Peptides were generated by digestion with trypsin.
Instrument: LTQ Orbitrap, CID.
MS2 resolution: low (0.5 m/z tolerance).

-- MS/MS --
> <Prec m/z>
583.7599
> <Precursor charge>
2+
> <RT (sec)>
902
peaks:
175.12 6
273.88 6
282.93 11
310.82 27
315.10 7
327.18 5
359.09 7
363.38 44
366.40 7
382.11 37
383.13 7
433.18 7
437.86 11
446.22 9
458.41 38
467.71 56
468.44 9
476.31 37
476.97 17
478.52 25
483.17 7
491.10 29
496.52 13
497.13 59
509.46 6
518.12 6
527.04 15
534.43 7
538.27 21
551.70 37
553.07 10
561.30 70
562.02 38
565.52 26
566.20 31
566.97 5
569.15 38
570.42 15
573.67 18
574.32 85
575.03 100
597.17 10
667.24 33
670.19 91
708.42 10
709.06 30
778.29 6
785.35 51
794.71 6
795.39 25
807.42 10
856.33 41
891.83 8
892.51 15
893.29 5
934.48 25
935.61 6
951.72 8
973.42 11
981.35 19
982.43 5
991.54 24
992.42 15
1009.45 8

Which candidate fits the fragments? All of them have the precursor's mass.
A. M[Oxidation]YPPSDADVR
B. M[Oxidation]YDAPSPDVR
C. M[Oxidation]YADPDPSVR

C: M[Oxidation]YADPDPSVR. The counts of b and y ions that match are 8 for A, 10 for B and 13 for C.

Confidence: 99%
Matched peaks: {"y1": 175.12, "a2": 282.93, "b2": 310.82, "b3": 382.11, "b3 isotope": 383.13, "y4": 458.41, "b4": 497.13, "prec-H2O++": 575.03, "y6": 670.19, "b6": 709.06, "a7": 778.29, "y7": 785.35, "y8": 856.33}